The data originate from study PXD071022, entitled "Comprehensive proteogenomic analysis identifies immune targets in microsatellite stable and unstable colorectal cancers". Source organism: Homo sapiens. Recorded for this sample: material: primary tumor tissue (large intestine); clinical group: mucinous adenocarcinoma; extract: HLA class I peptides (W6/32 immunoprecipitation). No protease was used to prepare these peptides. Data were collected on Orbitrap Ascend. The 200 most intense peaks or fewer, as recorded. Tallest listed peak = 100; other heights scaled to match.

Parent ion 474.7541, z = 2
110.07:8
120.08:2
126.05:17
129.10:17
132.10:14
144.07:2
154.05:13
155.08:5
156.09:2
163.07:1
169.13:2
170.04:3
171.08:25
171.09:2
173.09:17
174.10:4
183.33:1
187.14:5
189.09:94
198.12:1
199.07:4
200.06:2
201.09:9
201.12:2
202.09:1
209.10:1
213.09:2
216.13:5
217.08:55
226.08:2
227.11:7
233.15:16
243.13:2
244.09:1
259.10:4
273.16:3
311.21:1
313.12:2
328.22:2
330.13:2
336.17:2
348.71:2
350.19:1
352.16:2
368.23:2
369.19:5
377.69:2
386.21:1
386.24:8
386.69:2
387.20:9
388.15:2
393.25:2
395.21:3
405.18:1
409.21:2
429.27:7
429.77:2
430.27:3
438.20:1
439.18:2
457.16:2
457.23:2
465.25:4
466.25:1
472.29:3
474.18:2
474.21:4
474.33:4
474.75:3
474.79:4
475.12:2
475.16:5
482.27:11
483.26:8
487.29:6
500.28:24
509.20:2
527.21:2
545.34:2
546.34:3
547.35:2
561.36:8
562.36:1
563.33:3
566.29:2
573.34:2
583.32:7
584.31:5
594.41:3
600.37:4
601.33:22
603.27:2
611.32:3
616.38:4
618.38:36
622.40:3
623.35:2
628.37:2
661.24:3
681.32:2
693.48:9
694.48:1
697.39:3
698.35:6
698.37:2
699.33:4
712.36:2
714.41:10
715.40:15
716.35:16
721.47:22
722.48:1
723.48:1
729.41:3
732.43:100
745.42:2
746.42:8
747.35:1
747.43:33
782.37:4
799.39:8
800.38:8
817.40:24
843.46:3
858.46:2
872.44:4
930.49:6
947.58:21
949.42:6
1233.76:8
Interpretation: SENGSKLTI [0.99]
Molecular formula: C39H69N11O16; Calculated mass: 947.4924 Da; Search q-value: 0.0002; Organism: Homo sapiens; Neutral mass: 947.494 Da; Order not fixed by the main ion series: S1-E2, S5-K6
Ions assigned: 732.43 [y7]; 189.09 [a2]; 217.08 [b2]; 618.38 [y6]; 817.40 [b8]; 716.35 [b7]; 233.15 [y2]; 715.40 [y7-17]; 132.10 [y1]; 714.41 [y7-18]; 387.20 [internal NGSK]; 561.36 [y5]; 799.39 [b8-18]; 386.24 [internal GSKL]; 800.38 [b8-17]; 698.35 [b7-18]; 216.13 [internal SK]; 259.10 [internal NGS]; 699.33 [b7-17]; 600.37 [y6-18]; 199.07 [b2-18]; 843.46 [y8-18]; 430.27 [internal SKLT]; 273.16 [internal GSK]; 474.75 [p^2]; 409.21 [b8^2]; 603.27 [b6]; 226.08 [internal EN-18]; 313.12 [b3-18]; 388.15 [b4]; 328.22 [y3-18]; 244.09 [internal EN]; 198.12 [internal SK-18]; 562.36 [y5 M+1]
Probable second peptide in the scan: AEEAARLSV/2 at m/z 473.25, with 201.09 [b2]; 330.13 [b3]; 545.34 [y5]; 616.38 [y6]; 745.42 [y7]